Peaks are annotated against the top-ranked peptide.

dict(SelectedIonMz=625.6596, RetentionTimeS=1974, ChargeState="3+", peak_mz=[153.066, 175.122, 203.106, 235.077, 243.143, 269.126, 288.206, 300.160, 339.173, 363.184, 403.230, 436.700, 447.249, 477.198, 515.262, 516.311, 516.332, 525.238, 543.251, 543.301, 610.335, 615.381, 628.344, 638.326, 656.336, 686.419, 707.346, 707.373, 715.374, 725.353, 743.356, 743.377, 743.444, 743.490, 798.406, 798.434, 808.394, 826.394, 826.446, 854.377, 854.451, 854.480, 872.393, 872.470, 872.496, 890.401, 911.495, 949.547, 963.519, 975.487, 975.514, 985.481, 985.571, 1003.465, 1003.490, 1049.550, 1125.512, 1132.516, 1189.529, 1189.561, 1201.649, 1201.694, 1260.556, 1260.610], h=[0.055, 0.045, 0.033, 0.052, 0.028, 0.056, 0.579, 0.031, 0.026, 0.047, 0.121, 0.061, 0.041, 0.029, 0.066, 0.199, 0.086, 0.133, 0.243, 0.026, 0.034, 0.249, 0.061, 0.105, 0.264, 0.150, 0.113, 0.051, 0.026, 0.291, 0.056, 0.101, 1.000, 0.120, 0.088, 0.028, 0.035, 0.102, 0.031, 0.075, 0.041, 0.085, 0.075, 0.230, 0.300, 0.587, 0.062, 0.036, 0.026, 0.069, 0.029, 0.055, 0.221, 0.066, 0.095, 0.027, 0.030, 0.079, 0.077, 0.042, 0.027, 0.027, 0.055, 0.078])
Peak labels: y1 +R = 175.122 | y2 +I = 288.206 | y3 +D = 403.230 | y4 +L = 516.311 | y5 +V = 615.381 | y6 +A = 686.419 | y7 +G = 743.444 | y8 +E = 872.496 | y9 +L = 985.571 | b4 = 543.251 | b5 +I = 656.336 | b6 +S = 743.377 | b7 +M(ox) = 890.401 | b8 +L = 1003.490 | b9 +E = 1132.516 | b10 +G = 1189.561 | b11 +A = 1260.610 | y8-H2O = 854.480 | b2-NH3 = 269.126 | b3-H2O = 339.173 | b4-H2O = 525.238 | b5-H2O = 638.326 | b6-H2O = 725.353 | b6-H2O²⁺ = 363.184 | b7-H2O = 872.393 | b7-H2O²⁺ = 436.700 | b8-H2O = 985.481 | a4 = 515.262 | a5 = 628.344 | a6 = 715.374 | internal SM(ox) = 235.077
Peptide matches:
  ERAE(cam)ISM(ox)LEGAVLDIR (possible)
  (cam)-ERAEISM(ox)LEGAVLDIR (unlikely)
  E(cam)RAEISM(ox)LEGAVLDIR (unlikely)

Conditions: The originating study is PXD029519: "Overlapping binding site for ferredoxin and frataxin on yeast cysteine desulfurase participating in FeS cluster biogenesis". Organisms in this study: Escherichia coli and Saccharomyces cerevisiae. Purified yeast iron-sulfur cluster assembly proteins produced in E. coli were analysed by in-gel digestion and LC-MS/MS. The run confirms the presence of E. coli acyl carrier protein in the NIA complex preparation and identifies degradation products of the Yah1-GST fusion protein. Recorded for this sample: extract: in-gel trypsin digest. The protease used was trypsin. Tandem mass spectra were obtained on TripleTOF 5600.